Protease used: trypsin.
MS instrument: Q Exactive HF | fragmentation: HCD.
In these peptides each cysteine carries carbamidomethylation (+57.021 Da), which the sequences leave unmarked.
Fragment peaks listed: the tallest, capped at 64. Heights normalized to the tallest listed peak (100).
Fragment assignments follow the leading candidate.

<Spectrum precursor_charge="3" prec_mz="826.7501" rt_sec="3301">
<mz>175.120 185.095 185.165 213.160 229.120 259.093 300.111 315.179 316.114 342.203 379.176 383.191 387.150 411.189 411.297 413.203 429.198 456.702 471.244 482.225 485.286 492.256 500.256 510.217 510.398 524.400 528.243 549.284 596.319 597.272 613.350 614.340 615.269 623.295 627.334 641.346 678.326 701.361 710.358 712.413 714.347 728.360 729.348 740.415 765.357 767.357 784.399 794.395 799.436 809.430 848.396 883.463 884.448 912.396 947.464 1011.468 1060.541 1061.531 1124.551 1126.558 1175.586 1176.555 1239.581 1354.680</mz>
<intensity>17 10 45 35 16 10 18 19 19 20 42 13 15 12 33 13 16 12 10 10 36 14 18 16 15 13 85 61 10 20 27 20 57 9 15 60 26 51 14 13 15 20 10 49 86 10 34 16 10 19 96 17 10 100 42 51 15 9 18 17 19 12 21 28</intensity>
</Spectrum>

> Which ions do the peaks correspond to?
175.120 y1, 185.165 a2, 213.160 b2, 229.120 int(VE), 259.093 int(EE), 315.179 y3-CH4SO, 316.114 int(EEG), 342.203 b3, 379.176 y3, 387.150 int(SPSD), 413.203 int(PSDL), 429.198 int(EEGI), 456.702 y8 2+, 471.244 b4, 485.286 y5-CH4SO, 492.256 y4, 549.284 y5, 641.346 b6, 678.326 y6, 701.361 y7-CH4SO, 740.415 b7, 765.357 y7, 809.430 b8-H2O, 848.396 y8-CH4SO, 912.396 y8, 947.464 y9-CH4SO, 1011.468 y9, 1124.551 y10, 1126.558 b11, 1239.581 y11, 1354.680 b13

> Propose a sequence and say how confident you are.
LVEEGIVSPSDLDLVM[Oxidation]SEGLGM[Oxidation]R - 99%

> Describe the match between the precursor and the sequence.
Against the calculated m/z of 826.7416, the error is +10.3 ppm.

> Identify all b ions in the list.
b2, b3, b4, b6, b7, b11 and b13.

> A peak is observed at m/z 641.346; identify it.
The signal at m/z 641.346 corresponds to b6, namely the first 6 residues (LVEEGI), charge 1+.